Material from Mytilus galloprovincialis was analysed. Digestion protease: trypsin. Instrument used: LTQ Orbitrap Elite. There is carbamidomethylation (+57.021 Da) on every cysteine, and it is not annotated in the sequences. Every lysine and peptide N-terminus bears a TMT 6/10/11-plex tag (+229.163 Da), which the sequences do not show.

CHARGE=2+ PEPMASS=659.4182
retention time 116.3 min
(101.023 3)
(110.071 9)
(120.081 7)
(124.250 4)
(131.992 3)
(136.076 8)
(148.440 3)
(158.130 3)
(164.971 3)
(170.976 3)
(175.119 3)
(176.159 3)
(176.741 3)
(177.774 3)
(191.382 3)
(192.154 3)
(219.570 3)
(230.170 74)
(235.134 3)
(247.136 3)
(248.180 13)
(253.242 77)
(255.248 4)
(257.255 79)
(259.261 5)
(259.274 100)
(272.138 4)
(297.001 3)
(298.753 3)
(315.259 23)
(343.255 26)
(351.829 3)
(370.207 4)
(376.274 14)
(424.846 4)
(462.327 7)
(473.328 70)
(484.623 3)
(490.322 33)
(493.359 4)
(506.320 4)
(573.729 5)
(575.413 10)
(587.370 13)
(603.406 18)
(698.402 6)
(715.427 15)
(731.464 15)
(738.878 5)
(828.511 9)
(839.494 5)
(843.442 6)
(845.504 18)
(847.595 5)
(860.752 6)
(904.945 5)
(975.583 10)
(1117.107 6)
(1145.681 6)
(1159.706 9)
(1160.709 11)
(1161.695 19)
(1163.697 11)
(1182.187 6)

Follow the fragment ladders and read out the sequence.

The precursor at m/z 659.4182 with charge 2+ has a neutral mass of 1316.822 Da.

Start at 19.018 (water plus a proton) and follow the y series from the C-terminus:
y1 376.274: +357.256 = K(+229.16)
y2 473.328: +97.054 = P
y3 587.370: +114.042 = N
y4 715.427: +128.057 = Q
y5 828.511: +113.084 = L/I
y6 975.583: +147.072 = F
The gap from the last y ion to the whole peptide (MH+) is 342.25, which corresponds to L/I with the terminal +229.16

b ions, from the N-terminus, starting at a proton (1.007):
b1 343.255: +342.248 = L/I with the terminal +229.16
b2 490.322: +147.067 = F
b3 603.406: +113.084 = L/I
b4 731.464: +128.058 = Q
b5 845.504: +114.040 = N
Subtracting water and the last b ion from MH+: 454.31 = maybe K(+229.16) + P; order not shown

Peptide matched to the spectrum: IFIQNPK, computed mass 1316.822 Da. Note that the steps do not separate L from I.

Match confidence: 99%
Fragment assignments: 120.081 [imm(F)], 230.170 [cleaved tag], 315.259 [a(1)], 343.255 [b(1)], 376.274 [y(1)], 462.327 [a(2)], 473.328 [y(2)], 490.322 [b(2)], 575.413 [a(3)], 587.370 [y(3)], 603.406 [b(3)], 698.402 [y(4)-NH3], 715.427 [y(4)], 731.464 [b(4)], 828.511 [y(5)], 845.504 [b(5)], 975.583 [y(6)]